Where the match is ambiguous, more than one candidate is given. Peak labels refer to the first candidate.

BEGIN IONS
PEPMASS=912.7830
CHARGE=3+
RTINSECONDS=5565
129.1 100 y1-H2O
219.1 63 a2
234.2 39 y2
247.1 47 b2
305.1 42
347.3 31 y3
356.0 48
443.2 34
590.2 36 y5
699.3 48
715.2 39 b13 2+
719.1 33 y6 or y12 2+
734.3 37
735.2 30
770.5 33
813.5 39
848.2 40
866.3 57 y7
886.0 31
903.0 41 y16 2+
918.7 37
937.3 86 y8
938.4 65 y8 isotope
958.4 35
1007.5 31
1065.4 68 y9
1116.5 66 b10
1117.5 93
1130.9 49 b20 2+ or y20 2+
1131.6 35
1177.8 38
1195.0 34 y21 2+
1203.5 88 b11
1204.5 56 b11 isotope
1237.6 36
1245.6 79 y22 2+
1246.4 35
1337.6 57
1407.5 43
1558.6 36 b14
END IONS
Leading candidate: VFTESPDRIASPEEIQAFENELSK (confidence 99%)
Elemental formula: C120H186N30O43
Theoretical neutral mass: 2735.3290 Da
Precursor error: -0.7 ppm
Intensity explained: 57%
Bond coverage: 13 of 23
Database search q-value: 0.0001
Source protein: Phospholipase A-2-activating protein (plaa.L, Q08B76)
Order not shown by the fragments: V1-F2, E4-R8, I9-A10, P12-E13, F18-E19, N20-E21, S23-K24

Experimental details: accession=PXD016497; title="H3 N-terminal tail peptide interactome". The analysed material came from Xenopus laevis. Recorded for this sample: material: egg extract; extract: biotinylated H3.3 N-terminal tail peptide pull-down, streptavidin beads. Digestion was done with trypsin. Instrument used: Orbitrap Fusion. Fragmentation used: HCD. Fragment masses are of low resolution, good to about 0.5 m/z.